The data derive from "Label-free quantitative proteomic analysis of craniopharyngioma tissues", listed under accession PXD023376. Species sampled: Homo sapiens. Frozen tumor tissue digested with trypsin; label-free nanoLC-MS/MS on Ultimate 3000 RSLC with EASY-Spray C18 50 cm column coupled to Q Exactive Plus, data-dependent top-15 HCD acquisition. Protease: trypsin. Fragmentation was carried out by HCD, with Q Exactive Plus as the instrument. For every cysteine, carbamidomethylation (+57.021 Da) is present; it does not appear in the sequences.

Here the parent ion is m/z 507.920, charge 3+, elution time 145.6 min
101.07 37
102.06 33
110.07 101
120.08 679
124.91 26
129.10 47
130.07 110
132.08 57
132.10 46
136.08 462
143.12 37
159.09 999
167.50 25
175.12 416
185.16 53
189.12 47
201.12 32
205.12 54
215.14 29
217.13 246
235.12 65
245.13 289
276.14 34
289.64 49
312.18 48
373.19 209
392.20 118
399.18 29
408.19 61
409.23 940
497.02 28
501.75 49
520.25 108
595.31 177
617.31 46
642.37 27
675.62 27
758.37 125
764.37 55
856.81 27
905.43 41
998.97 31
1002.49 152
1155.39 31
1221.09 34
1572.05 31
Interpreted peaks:
* 101.07 = imm(Q)
* 110.07 = imm(H)
* 120.08 = imm(F)
* 136.08 = imm(Y)
* 159.09 = imm(W)
* 175.12 = y1
* 205.12 = y3^2+
* 217.13 = a2
* 235.12 = int(PH)
* 245.13 = b2
* 276.14 = int(FQ)
* 289.64 = y4-17^2+
* 312.18 = y2
* 373.19 = int(PFQ)
* 408.19 = int(PFY)
* 409.23 = y3
* 501.75 = y7^2+
* 520.25 = b4
* 595.31 = y4
* 617.31 = b5
* 758.37 = y5
* 764.37 = b6
* 905.43 = y6
* 1002.49 = y7
Rank 1: FPFQPFYWPHR
Confidence in the match: confident, 98%
Formula: C79H96N18O14
Share of listed intensity explained: 85%
Bond coverage: 8 of 10
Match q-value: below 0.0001
Source protein: Odontogenesis associated phosphoprotein (ODAPH, Q17RF5)
Taxon: Homo sapiens
Observed mass: 1520.738 Da
Order not shown by the fragments: F1-P2, F3-Q4